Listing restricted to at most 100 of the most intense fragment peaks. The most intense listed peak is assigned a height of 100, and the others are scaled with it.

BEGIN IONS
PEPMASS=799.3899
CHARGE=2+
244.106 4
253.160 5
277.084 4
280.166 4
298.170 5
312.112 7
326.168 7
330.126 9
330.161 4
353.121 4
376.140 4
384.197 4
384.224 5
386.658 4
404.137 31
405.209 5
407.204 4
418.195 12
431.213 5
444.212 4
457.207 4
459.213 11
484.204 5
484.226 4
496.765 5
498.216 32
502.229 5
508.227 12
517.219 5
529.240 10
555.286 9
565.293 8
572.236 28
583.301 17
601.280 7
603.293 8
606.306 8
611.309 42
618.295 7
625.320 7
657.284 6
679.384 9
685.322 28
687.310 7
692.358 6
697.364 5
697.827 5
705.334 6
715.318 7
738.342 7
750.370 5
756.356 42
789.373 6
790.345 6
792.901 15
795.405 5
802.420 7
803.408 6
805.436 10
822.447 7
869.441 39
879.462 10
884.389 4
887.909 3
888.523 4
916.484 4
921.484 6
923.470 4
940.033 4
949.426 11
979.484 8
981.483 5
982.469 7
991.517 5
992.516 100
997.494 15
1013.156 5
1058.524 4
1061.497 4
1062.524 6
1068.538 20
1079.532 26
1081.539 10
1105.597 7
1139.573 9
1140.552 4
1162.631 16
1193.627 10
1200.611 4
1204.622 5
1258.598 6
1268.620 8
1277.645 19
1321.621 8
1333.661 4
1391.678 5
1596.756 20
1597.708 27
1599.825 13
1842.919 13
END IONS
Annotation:
mz,ion
457.207,y3
572.236,y4
685.322,y5
756.356,y6
869.441,y7
997.494,y8
1068.538,y9
1139.573,y10
1268.620,y11
330.161,b3
459.213,b4
601.280,b6
692.358,y6-CH4SO
738.342,y6-H2O
979.484,y8-H2O
1204.622,y11-CH4SO
1333.661,y12-CH4SO
431.213,a4
330.126,int(EEA)
384.224,int(AAQL)
Proposed sequence: TVEEAAQLALDYM[+15.9949]K, almost certain
Modified residues: oxidation on M13
Formula: C69H112N16O25S
Calculated monoisotopic mass: 1596.7705 Da
Precursor error: -3.3 ppm
Intensity explained: 25%
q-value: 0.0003
Protein match: Isoaspartyl peptidase/L-asparaginase (Asrgl1, Q8C0M9)
Protein positions: 260-273
Measured neutral mass: 1596.765 Da

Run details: This one is from Mus musculus. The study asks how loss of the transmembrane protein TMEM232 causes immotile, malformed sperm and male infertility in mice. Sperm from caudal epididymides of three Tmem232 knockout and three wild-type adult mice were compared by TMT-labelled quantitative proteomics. Proteins were subjected to digestion with trypsin. MS used: timsTOF Pro. Note that fragments of known charge are reported as if singly charged.